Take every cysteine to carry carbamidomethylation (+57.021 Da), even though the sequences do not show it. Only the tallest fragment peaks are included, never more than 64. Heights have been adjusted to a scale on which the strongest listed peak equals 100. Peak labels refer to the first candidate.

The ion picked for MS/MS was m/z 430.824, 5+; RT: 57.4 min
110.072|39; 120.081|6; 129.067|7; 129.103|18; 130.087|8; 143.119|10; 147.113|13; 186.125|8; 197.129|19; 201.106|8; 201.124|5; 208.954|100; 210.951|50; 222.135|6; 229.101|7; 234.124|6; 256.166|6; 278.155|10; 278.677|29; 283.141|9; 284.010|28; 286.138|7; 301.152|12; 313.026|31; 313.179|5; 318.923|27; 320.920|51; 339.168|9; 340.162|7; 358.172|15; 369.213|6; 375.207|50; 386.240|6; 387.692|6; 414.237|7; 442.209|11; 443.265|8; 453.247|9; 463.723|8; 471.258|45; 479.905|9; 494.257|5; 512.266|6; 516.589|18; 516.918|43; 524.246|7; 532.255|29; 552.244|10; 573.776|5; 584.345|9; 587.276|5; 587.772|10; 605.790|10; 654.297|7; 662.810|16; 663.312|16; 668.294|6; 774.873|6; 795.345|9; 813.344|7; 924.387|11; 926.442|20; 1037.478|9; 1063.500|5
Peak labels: 110.072 [Imm-H] | 120.081 [Imm-F] | 129.103 [y1-H2O] | 130.087 [y1-NH3] | 147.113 [y1] | 186.125 [b2] | 278.155 [y2] | 283.141 [b3-H2O] | 286.138 [internal-DIG] | 301.152 [b3] | 313.179 [y5++] | 375.207 [y3] | 386.240 [a4] | 414.237 [b4] | 442.209 [y11+++] | 443.265 [a5] | 453.247 [b5-H2O] | 463.723 [y8++] | 471.258 [b5] | 479.905 [y12+++] | 494.257 [y4-H2O] | 512.266 [y4] | 532.255 [y9++] | 584.345 [b6] | 605.790 [y10++] | 654.297 [y11-NH3++] | 662.810 [y11++] | 663.312 [y11++ M+1] | 774.873 [y13-NH3++] | 926.442 [y8] | 1063.500 [y9]
Best hit: GKDIGLQINFHGDELHPMK via the M+1 peak
Reliability: probable, 90%
Modifications: none
Calculated mass: 2148.0786 Da
Source protein: Probable imidazolonepropionase (AMDHD1, Q96NU7)
Location: 250-268
Measured neutral mass: 2149.084 Da (M+1 peak)

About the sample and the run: This sample is of Homo sapiens origin. Peptides were produced with trypsin as the protease. Fragmentation | HCD.